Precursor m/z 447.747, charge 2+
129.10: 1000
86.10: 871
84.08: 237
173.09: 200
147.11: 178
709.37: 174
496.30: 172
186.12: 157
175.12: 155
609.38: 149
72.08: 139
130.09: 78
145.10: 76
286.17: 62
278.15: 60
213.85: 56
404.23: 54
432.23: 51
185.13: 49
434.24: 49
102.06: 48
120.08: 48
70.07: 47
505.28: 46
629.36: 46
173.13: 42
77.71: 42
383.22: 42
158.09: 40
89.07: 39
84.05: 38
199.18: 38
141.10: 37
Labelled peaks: 147.11 y1, 278.15 y2, 434.24 y4, 505.28 y5, 709.37 y7, 186.12 b2, 129.10 y1-H2O, 130.09 y1-NH3, 404.23 int(KGFA), 72.08 Imm-V, 84.08 Imm-K-NH3, 120.08 Imm-F
Call: GKGFAGVMK [99%]
Mods: none; Theoretical neutral mass: 893.4793 Da; Share of listed intensity explained: 49%; Bonds covered: 5 of 8; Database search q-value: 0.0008; Neutral mass: 893.479 Da

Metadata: Organism: Microbacterium sp. The sample: strain: Viu2A. Protein digestion was performed with trypsin. Instrument: Q Exactive HF.